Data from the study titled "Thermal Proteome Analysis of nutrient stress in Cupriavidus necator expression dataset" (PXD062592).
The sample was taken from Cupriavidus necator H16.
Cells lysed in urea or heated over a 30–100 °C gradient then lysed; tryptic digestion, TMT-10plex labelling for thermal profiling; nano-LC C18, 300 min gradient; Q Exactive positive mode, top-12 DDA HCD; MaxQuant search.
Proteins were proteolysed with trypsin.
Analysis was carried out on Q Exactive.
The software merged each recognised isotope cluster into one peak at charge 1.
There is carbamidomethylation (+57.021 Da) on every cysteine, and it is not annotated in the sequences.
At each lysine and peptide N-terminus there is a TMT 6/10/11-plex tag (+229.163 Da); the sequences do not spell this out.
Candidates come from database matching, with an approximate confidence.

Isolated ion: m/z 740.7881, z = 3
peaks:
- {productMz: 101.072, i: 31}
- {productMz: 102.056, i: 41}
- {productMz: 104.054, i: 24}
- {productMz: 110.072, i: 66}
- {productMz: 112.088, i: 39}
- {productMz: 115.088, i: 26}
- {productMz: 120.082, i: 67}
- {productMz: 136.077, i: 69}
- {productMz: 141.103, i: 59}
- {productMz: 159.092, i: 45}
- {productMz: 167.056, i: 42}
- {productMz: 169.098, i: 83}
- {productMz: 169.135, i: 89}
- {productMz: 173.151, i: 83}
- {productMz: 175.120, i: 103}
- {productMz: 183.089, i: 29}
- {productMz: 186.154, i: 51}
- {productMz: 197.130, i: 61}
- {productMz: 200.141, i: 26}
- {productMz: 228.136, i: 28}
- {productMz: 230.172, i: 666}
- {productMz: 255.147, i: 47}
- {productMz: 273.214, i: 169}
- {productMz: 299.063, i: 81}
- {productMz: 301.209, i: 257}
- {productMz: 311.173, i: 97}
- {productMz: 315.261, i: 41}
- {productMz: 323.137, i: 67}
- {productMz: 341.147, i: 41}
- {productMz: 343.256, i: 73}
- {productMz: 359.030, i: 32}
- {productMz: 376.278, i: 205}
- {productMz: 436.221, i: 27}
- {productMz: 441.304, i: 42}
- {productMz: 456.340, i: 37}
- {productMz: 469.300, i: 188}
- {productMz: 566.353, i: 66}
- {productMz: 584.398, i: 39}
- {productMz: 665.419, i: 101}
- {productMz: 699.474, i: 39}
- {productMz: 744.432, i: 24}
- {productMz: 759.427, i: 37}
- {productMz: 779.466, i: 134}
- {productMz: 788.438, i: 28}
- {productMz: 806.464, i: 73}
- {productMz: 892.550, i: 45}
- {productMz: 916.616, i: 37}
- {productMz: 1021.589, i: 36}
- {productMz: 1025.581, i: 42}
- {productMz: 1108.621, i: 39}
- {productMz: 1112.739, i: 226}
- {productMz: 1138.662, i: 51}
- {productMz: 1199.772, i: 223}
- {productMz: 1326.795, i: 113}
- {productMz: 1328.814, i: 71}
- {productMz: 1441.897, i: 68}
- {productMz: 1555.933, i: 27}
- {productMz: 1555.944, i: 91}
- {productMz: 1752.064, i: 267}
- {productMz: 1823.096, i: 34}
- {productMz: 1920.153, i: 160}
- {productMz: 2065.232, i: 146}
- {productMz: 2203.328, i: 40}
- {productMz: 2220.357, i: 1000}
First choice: APAPVNLESPVTVALRK
Conf.: 0.99
Elemental formula: C95[13C]8H176N24[15N]2O27; Theoretical neutral mass: 2219.3407 Da; Matched intensity: 67%; Bond coverage: 11 of 16; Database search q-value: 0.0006; Protein: DUF3141 domain-containing protein (H16_A0671, Q0KDV2); Position in protein: 592-608; Protein's organism: Cupriavidus necator; Observed mass: 2219.342 Da
Fragment ions: 102.06 [imm(E)]; 112.09 [imm(R-NH3)]; 230.17 [cleaved tag]; 273.21 [a1]; 301.21 [b1]; 311.17 [internal-PVN]; 376.28 [y1]; 441.30 [a3]; 469.30 [b3]; 566.35 [b4]; 665.42 [b5]; 699.47 [y4-NH3]; 779.47 [b6]; 892.55 [b7]; 916.62 [y6]; 1021.59 [b8]; 1108.62 [b9]; 1112.74 [y8]; 1199.77 [y9]; 1328.81 [y10]; 1441.90 [y11]; 1555.93 [y12]; 1752.06 [y14]; 1823.10 [y15]; 1920.15 [y16]; 2220.36 [prec]